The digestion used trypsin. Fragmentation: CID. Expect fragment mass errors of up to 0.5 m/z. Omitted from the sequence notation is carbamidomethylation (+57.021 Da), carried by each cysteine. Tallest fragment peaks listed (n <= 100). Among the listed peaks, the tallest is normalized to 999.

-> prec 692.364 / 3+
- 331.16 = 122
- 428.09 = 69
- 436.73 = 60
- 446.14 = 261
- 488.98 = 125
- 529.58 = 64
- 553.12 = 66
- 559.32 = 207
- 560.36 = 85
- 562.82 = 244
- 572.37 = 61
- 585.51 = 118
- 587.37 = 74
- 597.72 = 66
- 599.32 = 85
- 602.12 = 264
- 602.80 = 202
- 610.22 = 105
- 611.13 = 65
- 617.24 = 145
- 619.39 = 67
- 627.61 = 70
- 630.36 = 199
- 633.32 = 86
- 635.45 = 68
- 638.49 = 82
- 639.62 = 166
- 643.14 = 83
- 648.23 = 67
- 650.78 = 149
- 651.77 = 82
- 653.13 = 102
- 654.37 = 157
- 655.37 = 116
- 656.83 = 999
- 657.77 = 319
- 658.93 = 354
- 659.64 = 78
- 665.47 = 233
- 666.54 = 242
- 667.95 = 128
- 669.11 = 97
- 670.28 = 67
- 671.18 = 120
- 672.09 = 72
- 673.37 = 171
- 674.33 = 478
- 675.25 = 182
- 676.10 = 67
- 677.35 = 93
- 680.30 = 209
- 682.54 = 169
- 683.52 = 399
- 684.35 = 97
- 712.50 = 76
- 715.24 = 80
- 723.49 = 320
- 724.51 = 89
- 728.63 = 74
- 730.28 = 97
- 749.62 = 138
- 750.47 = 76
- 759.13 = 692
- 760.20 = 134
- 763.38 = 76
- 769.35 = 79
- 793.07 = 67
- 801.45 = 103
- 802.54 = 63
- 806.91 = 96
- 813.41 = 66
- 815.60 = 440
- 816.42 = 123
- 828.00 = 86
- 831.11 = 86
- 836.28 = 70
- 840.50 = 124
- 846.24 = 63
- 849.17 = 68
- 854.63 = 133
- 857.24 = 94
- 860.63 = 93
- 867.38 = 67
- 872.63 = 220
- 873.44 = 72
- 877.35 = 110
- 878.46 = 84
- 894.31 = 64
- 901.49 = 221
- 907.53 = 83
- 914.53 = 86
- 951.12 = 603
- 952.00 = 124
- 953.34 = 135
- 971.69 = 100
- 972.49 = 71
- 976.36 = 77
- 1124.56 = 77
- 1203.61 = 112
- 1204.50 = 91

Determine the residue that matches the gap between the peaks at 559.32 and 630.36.
A residue mass of 71.04, that of alanine (A), matches the observed gap of 71.04.

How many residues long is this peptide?
The peptide has 20 residues.

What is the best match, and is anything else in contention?
VAGEYTAANVQVLEALDGVR
Assignment confidence: almost certain, 99%

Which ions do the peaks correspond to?
y(12) 2+ 656.83, b(15) 2+ 759.13, b(19) 2+ 951.12, b(7)-H2O 674.33, b(16) 2+ 815.60, y(13)-H2O 2+ 683.52, b(13) 2+ 658.93, b(14) 2+ 723.49, y(4) 446.14, b(18) 2+ 901.49, y(8) 872.63, y(5) 559.32, y(6) 630.36, b(7)-H2O M+1 675.25, y(18) 2+ 953.34, b(10) 2+ 488.98, y(3) 331.16, b(12) 1203.61, b(9) 877.35, y(9) 971.69, b(12) M+1 1204.50, y(5) M+1 560.36, b(10) 976.36, b(8) 763.38, y(8) M+1 873.44, y(8) 2+ 436.73

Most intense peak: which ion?
m/z 656.83 corresponds to y(12) 2+, i.e. the last 12 residues (NVQVLEALDGVR), charge 2+.

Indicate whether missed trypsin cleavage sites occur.
It has none.

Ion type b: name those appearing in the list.
b8, b9, b10, b12, b13, b14, b15, b16, b18 and b19.

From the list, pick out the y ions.
y3, y4, y5, y6, y8, y9, y12 and y18.